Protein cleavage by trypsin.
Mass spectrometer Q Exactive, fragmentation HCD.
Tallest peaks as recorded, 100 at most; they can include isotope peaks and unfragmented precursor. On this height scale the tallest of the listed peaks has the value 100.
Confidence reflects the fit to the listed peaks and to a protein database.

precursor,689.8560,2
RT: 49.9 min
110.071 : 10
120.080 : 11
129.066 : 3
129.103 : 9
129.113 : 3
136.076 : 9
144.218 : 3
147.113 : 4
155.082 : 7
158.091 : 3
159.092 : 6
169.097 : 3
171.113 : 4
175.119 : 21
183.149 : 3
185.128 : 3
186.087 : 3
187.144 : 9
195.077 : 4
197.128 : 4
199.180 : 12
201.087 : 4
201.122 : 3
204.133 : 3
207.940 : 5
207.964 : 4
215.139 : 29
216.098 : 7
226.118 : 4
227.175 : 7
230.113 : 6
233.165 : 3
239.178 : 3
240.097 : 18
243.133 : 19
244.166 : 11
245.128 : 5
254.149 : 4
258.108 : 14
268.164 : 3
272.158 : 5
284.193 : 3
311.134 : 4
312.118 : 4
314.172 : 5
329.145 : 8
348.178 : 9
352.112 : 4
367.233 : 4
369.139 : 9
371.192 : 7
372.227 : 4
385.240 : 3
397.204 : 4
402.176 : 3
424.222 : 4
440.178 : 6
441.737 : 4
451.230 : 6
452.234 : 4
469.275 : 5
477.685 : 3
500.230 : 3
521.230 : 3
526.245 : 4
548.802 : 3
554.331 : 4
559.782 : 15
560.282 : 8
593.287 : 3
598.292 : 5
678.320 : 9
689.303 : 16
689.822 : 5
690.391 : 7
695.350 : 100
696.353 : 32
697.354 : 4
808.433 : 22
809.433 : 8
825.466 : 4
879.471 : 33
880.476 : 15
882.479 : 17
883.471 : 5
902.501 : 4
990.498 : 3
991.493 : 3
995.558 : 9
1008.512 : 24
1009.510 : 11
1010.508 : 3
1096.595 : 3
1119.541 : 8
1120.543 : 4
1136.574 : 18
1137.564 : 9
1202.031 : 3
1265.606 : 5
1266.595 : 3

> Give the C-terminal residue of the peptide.
Arginine (R)

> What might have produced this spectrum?
IEQEALPFFER - very high, 99%

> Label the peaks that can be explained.
120.080: immonium F | 129.113: immonium R | 158.091: y1-NH3 | 175.119: y1 | 185.128: internal AL | 201.087: internal EA | 215.139: a2 | 230.113: internal EQ-CO | 240.097: internal EQ-H2O | 243.133: b2 | 245.128: internal PF | 258.108: internal EQ | 311.134: internal QEA-H2O | 314.172: internal EAL | 329.145: internal QEA | 348.178: y5++ | 371.192: b3 | 451.230: y3 | 452.234: y3 iso1 | 500.230: b4 | 559.782: y9-H2O++ | 560.282: y9-H2O++ iso1 | 598.292: y4 | 678.320: y5-NH3 | 695.350: y5 | 696.353: y5 iso1 | 697.354: y5 iso2 | 808.433: y6 | 809.433: y6 iso1 | 879.471: y7 | 880.476: y7 iso1 | 990.498: y8-H2O | 991.493: y8-H2O iso1 | 1008.512: y8 | 1009.510: y8 iso1 | 1010.508: y8 iso2 | 1119.541: y9-NH3 | 1120.543: y9-NH3 iso1 | 1136.574: y9 | 1265.606: y10

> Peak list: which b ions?
b2, b3 and b4.

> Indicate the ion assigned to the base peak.
m/z 695.350, ion y5, the last 5 residues (PFFER), charge 1+.

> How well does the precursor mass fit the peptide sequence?
The calculated m/z is 689.8537, so the error is +3.3 ppm.

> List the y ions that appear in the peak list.
y1, y3, y4, y5, y6, y7, y8, y9 and y10.